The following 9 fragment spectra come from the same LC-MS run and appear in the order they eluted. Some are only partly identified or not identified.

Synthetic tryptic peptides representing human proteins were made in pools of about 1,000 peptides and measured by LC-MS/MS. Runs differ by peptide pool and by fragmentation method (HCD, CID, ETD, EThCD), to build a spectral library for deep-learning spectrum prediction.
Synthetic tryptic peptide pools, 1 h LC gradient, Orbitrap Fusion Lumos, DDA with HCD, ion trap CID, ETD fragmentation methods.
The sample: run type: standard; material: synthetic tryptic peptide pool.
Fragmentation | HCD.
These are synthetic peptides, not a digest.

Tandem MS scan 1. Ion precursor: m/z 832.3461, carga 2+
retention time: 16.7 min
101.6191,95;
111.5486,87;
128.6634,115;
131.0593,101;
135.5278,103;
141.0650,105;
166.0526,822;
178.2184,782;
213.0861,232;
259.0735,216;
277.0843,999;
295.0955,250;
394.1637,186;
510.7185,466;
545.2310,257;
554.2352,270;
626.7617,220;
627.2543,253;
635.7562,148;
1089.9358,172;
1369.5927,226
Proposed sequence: TNIHEHC(+57.02)QSYVEM(+15.99), probability 90%
Bonds covered: 5 of 12
Fragment ions: 277.0843 is y2-H2O, 166.0526 is y1, 510.7185 is b8^2, 554.2352 is b9^2, 545.2310 is b9-H2O^2, 627.2543 is b10-NH3^2, 295.0955 is y2, 1369.5927 is b11, 626.7617 is b10-H2O^2, 394.1637 is y3

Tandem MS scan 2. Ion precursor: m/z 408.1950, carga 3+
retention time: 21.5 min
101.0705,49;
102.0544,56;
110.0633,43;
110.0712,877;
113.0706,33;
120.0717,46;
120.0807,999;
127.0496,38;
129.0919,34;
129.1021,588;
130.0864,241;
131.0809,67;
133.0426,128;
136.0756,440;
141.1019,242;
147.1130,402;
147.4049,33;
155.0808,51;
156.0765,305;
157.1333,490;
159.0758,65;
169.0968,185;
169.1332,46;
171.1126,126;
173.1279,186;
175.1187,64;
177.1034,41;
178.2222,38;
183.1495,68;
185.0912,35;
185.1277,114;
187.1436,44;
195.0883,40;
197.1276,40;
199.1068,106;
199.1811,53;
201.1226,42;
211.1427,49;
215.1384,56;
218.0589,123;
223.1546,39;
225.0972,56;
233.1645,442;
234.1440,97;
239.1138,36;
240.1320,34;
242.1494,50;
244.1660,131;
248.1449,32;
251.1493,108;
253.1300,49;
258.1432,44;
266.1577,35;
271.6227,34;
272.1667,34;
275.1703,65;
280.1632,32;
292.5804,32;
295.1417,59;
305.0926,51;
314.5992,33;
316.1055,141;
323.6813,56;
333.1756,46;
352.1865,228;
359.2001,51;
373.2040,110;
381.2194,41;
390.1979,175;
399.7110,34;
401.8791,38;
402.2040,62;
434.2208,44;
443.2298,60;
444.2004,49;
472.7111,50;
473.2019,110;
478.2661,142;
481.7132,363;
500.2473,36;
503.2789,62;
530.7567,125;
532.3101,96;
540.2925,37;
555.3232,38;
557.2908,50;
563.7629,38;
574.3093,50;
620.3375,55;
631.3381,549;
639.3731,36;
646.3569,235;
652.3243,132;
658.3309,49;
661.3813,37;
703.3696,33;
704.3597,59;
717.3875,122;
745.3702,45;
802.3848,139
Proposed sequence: FIC(+57.02)GSTLKC(+57.02)H, probability 98%
Bonds covered: 8 of 9
Fragment ions: 120.0807 is immonium F, 110.0712 is immonium H, 233.1645 is a2, 481.7132 is y8^2, 156.0765 is y1, 316.1055 is y2, 802.3848 is y7, 133.0426 is immonium C(cam), 473.2019 is y8-NH3^2, 305.0926 is internal C(+57.02)GS, 557.2908 is y4, 472.7111 is y8-H2O^2, 444.2004 is y3, 658.3309 is y5, 745.3702 is y6

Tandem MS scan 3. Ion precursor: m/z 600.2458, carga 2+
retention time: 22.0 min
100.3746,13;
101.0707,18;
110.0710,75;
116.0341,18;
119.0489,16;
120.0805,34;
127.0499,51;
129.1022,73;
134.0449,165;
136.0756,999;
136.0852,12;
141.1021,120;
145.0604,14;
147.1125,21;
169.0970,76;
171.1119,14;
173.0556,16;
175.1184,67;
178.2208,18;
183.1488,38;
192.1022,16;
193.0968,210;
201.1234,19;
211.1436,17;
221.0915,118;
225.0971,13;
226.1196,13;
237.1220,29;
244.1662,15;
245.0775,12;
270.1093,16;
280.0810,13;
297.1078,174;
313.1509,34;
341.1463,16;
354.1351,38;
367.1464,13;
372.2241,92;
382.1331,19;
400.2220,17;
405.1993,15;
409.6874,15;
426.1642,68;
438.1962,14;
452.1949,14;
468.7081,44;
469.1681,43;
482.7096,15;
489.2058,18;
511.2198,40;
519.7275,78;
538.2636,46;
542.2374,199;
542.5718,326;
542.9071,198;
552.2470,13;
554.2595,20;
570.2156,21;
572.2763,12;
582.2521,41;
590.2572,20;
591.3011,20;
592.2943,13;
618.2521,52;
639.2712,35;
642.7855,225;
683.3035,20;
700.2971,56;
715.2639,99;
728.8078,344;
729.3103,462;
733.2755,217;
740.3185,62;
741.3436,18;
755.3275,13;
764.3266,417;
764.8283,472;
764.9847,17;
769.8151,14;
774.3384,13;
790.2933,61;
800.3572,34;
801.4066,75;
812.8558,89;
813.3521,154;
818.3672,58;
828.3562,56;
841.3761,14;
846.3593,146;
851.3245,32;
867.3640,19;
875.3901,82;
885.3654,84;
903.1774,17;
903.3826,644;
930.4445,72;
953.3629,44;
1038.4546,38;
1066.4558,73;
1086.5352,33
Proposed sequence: YTSHEDIGYD, probability 99%
Bonds covered: 6 of 9
Fragment ions: 136.0756 is immonium Y, 903.3826 is b8, 733.2755 is b6, 297.1078 is y2, 134.0449 is y1, 846.3593 is b7, 715.2639 is b6-H2O, 885.3654 is b8-H2O, 875.3901 is a8, 110.0710 is immonium H, 1066.4558 is b9, 818.3672 is a7, 828.3562 is b7-H2O, 618.2521 is b5, 469.1681 is internal SHED, 582.2521 is y5, 354.1351 is y3, 1038.4546 is a9, 237.1220 is a2, 590.2572 is a5, 382.1331 is internal HED, 116.0341 is y1-H2O, 489.2058 is b4, 452.1949 is b8^2, 367.1464 is b6^2

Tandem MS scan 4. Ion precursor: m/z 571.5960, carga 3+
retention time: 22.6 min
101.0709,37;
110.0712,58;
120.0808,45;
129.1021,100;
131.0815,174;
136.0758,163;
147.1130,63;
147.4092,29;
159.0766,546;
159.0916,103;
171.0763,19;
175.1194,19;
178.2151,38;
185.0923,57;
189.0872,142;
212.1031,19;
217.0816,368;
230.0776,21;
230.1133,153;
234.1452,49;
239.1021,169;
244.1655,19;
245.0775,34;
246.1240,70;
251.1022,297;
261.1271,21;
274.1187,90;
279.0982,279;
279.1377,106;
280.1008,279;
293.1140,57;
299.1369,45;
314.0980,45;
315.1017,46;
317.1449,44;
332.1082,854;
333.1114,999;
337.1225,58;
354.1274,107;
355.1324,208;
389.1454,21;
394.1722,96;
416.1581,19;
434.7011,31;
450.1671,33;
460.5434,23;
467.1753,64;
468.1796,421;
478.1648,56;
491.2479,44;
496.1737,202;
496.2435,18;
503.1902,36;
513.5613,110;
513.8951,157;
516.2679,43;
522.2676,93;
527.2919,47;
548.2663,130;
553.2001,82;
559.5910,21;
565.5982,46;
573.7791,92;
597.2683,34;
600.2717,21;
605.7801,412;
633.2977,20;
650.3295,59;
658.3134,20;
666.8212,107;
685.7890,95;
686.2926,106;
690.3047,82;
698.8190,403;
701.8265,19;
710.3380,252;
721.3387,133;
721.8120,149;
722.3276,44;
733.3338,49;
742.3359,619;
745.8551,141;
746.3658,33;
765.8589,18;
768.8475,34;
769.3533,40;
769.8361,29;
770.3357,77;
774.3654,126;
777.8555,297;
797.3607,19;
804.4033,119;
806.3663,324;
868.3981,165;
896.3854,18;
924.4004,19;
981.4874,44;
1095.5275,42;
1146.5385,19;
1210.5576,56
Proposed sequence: GASWTDNIM(+15.99)AQKC(+57.02)SK, probability 65%; GASTWDNIM(+15.99)AQKC(+57.02)SK, probability 20%
The peaks leave doubt about the order of one residue pair.
Fragment ions for the first candidate: 605.7801 is y10^2, 868.3981 is y7, 548.2663 is y9^2, 804.4033 is y7-CH4SO, 159.0916 is immonium W, 129.1021 is y1-H2O, 394.1722 is y3, 522.2676 is y4, 573.7791 is y10-CH4SO^2, 147.1130 is y1, 650.3295 is y5, 1210.5576 is y10, 234.1452 is y2, 565.5982 is precursor-H2O^3, 491.2479 is y8^2, 981.4874 is y8, 516.2679 is y9-CH4SO^2, 1095.5275 is y9, 101.0709 is a2, 597.2683 is y10-NH3^2, 434.7011 is y7^2, 633.2977 is y5-NH3

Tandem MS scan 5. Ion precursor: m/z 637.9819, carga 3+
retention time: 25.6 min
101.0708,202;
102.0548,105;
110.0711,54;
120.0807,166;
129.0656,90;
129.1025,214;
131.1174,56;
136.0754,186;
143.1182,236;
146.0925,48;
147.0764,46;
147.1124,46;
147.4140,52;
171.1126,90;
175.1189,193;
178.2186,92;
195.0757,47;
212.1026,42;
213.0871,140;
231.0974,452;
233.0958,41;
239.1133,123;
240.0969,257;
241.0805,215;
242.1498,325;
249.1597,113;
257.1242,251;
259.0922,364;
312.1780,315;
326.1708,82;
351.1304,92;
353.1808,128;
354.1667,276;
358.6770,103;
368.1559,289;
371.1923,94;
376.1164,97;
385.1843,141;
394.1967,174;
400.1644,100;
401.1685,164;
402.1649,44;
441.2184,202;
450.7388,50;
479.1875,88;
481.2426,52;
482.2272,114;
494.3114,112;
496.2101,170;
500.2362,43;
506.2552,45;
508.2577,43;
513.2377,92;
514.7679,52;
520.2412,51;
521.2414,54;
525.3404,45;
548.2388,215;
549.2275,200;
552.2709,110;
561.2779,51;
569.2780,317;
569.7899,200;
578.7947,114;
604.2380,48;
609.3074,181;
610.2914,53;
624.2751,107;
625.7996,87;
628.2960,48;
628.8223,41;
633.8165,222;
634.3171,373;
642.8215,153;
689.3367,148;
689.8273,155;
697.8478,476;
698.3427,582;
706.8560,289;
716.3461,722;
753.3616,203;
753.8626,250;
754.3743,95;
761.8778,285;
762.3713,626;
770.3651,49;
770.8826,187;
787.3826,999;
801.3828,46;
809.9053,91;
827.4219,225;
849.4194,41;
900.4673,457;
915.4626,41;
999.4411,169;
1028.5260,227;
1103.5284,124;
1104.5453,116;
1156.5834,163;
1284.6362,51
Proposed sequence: EELQQQQQLAFQEHR, probability 99%
Bonds covered: 13 of 14
Fragment ions: 787.3826 is y6, 716.3461 is y5, 762.3713 is y12-NH3^2, 698.3427 is y5-H2O, 697.8478 is y11-H2O^2, 900.4673 is y7, 231.0974 is a2, 634.3171 is y10-NH3^2, 259.0922 is b2, 242.1498 is internal LQ, 569.2780 is y4, 312.1780 is y2, 706.8560 is y11^2, 761.8778 is y12-H2O^2, 354.1667 is b3-H2O, 257.1242 is internal QQ, 1028.5260 is y8, 827.4219 is y13^2, 633.8165 is y10-H2O^2, 241.0805 is b2-H2O, 101.0708 is immonium Q, 441.2184 is y3, 569.7899 is y9-H2O^2, 175.1189 is y1, 770.8826 is y12^2, 394.1967 is y6^2, 120.0807 is immonium F, 1156.5834 is y9, 642.8215 is y10^2, 385.1843 is y6-H2O^2, 353.1808 is internal ELQ-H2O, 578.7947 is y9^2, 482.2272 is b4-H2O, 102.0548 is a1, 358.6770 is y5^2, 371.1923 is internal ELQ, 513.2377 is internal QQQQ, 110.0711 is immonium H, 514.7679 is y8^2, 1284.6362 is y10, 450.7388 is y7^2, 770.3651 is y6-NH3, 628.2960 is b5, 506.2552 is y8-NH3^2, 500.2362 is b4

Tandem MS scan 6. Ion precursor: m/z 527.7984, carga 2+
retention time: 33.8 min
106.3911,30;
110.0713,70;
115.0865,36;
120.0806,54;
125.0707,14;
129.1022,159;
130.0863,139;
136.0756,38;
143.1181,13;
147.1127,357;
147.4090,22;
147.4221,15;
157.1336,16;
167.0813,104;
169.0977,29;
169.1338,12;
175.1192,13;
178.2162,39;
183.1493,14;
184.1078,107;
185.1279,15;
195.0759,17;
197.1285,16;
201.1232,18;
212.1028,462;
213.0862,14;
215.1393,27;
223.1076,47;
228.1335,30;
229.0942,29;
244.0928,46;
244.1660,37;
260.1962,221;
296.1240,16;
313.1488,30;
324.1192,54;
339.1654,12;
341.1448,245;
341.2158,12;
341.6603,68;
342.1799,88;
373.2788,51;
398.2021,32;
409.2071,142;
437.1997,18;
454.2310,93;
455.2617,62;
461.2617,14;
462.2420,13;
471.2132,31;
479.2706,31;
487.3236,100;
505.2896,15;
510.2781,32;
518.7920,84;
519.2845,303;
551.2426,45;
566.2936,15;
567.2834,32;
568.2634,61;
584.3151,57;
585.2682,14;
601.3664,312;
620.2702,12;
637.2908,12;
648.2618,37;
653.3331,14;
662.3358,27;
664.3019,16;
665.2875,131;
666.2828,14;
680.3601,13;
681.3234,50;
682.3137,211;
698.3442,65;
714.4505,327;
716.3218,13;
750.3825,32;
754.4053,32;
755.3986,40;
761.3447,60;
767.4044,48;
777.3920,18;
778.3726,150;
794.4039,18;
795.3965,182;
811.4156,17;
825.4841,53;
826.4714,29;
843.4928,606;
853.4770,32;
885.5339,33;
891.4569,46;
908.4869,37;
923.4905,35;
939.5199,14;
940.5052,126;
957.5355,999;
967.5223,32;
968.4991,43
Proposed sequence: PNELNNLIK, probability 99%
Bonds covered: 8 of 8
Fragment ions: 957.5355 is y8, 843.4928 is y7, 212.1028 is b2, 147.1127 is y1, 714.4505 is y6, 601.3664 is y5, 519.2845 is precursor-NH3^2, 341.1448 is b3, 260.1962 is y2, 682.3137 is b6, 795.3965 is b7, 129.1022 is y1-H2O, 778.3726 is b7-NH3, 130.0863 is y1-NH3, 665.2875 is b6-NH3, 940.5052 is y8-NH3, 184.1078 is a2, 487.3236 is y4, 454.2310 is b4, 342.1799 is internal LNN, 518.7920 is precursor-H2O^2, 455.2617 is internal LNNL, 324.1192 is b3-NH3, 825.4841 is y7-H2O, 373.2788 is y3, 767.4044 is a7, 891.4569 is b8-NH3, 244.0928 is internal NE, 551.2426 is b5-NH3, 908.4869 is b8, 244.1660 is y4^2, 471.2132 is internal NELN, 479.2706 is y8^2, 228.1335 is internal LN, 313.1488 is a3, 826.4714 is y7-NH3, 229.0942 is internal NN, 437.1997 is b4-NH3, 777.3920 is b7-H2O, 195.0759 is b2-NH3, 664.3019 is b6-H2O, 666.2828 is b6-NH3 isotope, 939.5199 is y8-H2O, 341.2158 is internal NLI

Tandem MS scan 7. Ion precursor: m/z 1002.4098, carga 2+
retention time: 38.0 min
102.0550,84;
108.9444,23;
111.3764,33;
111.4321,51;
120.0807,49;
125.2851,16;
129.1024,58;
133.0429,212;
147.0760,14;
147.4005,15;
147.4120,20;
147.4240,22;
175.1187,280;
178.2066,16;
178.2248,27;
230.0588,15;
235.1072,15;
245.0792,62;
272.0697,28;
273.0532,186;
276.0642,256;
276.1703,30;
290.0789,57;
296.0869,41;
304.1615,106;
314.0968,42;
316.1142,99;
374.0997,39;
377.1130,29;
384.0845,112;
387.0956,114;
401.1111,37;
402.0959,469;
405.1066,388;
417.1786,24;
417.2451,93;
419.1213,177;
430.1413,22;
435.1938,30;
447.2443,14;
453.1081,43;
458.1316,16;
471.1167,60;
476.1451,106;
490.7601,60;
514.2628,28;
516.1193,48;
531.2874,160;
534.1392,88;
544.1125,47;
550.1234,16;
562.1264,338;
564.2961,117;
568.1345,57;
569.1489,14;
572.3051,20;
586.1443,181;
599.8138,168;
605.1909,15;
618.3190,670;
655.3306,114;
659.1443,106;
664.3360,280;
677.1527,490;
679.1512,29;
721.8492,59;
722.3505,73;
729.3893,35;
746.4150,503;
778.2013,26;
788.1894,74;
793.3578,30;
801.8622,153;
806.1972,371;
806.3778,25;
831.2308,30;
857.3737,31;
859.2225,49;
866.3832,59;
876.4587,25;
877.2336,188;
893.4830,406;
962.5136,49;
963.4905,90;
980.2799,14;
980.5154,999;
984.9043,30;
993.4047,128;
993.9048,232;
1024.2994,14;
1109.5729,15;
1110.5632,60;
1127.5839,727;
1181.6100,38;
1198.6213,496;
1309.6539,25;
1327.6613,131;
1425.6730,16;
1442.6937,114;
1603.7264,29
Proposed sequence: C(+39.99)EEC(+57.02)DEAFSFKSNLER, probability 75%
Fragment ions: 980.5154 is y8, 1127.5839 is y9, 618.3190 is y5, 746.4150 is y6, 1198.6213 is y10, 677.1527 is b5, 402.0959 is b3, 893.4830 is y7, 405.1066 is internal EC(+57.02)D, 806.1972 is b6, 562.1264 is b4, 175.1187 is y1, 664.3360 is y11^2, 276.0642 is internal C(+57.02)D, 993.9048 is precursor-H2O^2 isotope, 133.0429 is immonium C(cam), 877.2336 is b7, 273.0532 is b2, 419.1213 is internal EEC(+57.02), 599.8138 is y10^2, 531.2874 is y4, 801.8622 is y13^2, 1327.6613 is y11, 993.4047 is precursor-H2O^2, 564.2961 is y9^2, 655.3306 is y11-H2O^2, 387.0956 is internal EC(+57.02)D-H2O, 1442.6937 is y12, 384.0845 is b3-H2O, 476.1451 is internal C(+57.02)DEA, 304.1615 is y2, 659.1443 is b5-H2O, 316.1142 is internal DEA, 417.2451 is y3, 963.4905 is y8-NH3, 534.1392 is a4, 102.0550 is immonium E, 788.1894 is b6-H2O, 722.3505 is y12^2 isotope, 245.0792 is internal DE, 490.7601 is y8^2, 1110.5632 is y9-NH3, 866.3832 is y14^2, 721.8492 is y12^2, 290.0789 is internal EC(+57.02), 120.0807 is immonium F, 859.2225 is b7-H2O, 544.1125 is b4-H2O, 374.0997 is a3, 401.1111 is internal EEC(+57.02)-H2O, 729.3893 is y6-NH3, 857.3737 is y14-H2O^2, 276.1703 is internal FK, 793.3578 is y13-NH3^2, 435.1938 is internal EAFS, 514.2628 is y4-NH3, 272.0697 is internal EC(+57.02)-H2O, 778.2013 is a6, 1309.6539 is y11-H2O, 876.4587 is y7-NH3, 1425.6730 is y12-NH3, 235.1072 is internal FS, 1109.5729 is y9-H2O, 1024.2994 is b8

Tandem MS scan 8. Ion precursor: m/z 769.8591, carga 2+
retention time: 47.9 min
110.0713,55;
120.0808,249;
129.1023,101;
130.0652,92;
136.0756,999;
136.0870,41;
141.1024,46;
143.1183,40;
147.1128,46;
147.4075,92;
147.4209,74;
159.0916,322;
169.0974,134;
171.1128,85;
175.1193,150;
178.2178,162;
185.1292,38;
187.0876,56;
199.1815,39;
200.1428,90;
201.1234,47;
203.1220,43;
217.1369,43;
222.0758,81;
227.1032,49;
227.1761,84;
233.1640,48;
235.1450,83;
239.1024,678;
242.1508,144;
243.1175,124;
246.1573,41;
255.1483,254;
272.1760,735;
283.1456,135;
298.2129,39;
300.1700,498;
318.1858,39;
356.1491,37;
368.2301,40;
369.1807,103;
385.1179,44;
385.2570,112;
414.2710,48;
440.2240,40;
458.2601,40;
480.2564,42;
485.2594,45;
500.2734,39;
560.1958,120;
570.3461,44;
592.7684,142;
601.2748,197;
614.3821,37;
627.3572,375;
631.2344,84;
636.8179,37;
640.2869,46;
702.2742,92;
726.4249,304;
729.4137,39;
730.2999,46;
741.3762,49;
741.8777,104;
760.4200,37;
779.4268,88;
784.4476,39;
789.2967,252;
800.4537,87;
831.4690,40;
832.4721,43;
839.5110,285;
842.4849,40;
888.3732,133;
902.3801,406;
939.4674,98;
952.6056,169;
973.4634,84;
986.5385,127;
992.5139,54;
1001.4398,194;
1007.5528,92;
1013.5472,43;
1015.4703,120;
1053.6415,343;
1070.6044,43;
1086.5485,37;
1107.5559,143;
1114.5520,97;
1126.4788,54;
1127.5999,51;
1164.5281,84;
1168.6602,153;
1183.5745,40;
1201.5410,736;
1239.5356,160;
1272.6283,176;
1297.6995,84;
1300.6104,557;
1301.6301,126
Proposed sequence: WLLSAAHC(+57.02)FDVYG, probability 99%
Bonds covered: 8 of 12
Fragment ions: 136.0756 is immonium Y, 1201.5410 is b10, 272.1760 is a2, 239.1024 is y2, 1300.6104 is b11, 300.1700 is b2, 159.0916 is immonium W, 120.0808 is immonium F, 601.2748 is b10^2, 1272.6283 is a11, 1239.5356 is y11, 1301.6301 is b11 isotope, 560.1958 is internal HC(+57.02)FD, 385.2570 is a3, 939.4674 is b8, 779.4268 is b7, 227.1761 is internal LL, 110.0713 is immonium H, 1126.4788 is y10, 201.1234 is internal LS, 1183.5745 is b10-H2O, 500.2734 is b4, 199.1815 is internal LL-CO, 1086.5485 is b9

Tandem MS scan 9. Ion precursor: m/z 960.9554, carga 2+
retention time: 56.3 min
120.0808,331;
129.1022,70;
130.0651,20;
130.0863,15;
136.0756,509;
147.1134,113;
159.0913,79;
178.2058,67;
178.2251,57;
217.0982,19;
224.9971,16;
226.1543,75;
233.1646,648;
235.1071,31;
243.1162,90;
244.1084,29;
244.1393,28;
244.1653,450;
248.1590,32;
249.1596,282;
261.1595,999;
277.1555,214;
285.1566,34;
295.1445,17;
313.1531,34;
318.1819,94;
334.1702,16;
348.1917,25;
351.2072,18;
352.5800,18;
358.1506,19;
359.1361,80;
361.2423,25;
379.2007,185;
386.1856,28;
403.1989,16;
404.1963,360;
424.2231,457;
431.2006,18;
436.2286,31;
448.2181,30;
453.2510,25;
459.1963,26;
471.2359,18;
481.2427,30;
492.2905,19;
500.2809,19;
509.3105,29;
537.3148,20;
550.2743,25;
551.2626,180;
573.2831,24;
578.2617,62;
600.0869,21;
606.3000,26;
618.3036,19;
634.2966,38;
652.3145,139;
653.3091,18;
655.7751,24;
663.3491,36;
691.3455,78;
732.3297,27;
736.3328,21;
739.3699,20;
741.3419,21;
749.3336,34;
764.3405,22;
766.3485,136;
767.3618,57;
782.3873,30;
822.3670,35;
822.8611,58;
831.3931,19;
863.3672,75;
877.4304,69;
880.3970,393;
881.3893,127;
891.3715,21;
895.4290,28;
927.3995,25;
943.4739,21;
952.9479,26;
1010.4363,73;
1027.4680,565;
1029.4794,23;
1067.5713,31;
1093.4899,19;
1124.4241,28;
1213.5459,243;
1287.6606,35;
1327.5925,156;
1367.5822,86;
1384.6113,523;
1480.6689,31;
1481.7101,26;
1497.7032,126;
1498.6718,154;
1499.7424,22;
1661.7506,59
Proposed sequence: FLYLGNWFNNTFC(+57.02)PK, probability 99%
Bonds covered: 13 of 14
Fragment ions: 261.1595 is b2, 233.1646 is a2, 1027.4680 is y8, 1384.6113 is y11, 136.0756 is immonium Y, 424.2231 is b3, 244.1653 is y2, 880.3970 is y7, 404.1963 is y3, 120.0808 is immonium F, 249.1596 is internal LY-CO, 1213.5459 is y9, 277.1555 is internal LY, 551.2626 is y4, 1327.5925 is y10, 652.3145 is y5, 766.3485 is y6, 881.3893 is y7 isotope, 1497.7032 is y12, 147.1134 is y1, 1367.5822 is y11-NH3, 159.0913 is immonium W, 691.3455 is b6-NH3, 863.3672 is y7-NH3, 226.1543 is y2-H2O, 1010.4363 is y8-NH3, 129.1022 is y1-H2O, 877.4304 is b7-NH3, 822.8611 is y13-NH3^2 isotope, 767.3618 is y6 isotope, 634.2966 is y5-H2O, 822.3670 is y13-NH3^2, 285.1566 is internal LGN, 1480.6689 is y12-NH3, 448.2181 is internal YLGN, 509.3105 is a4, 386.1856 is y3-H2O, 537.3148 is b4, 358.1506 is internal GNW, 471.2359 is internal LGNW, 653.3091 is y5 isotope, 334.1702 is internal YLG, 130.0863 is y1-NH3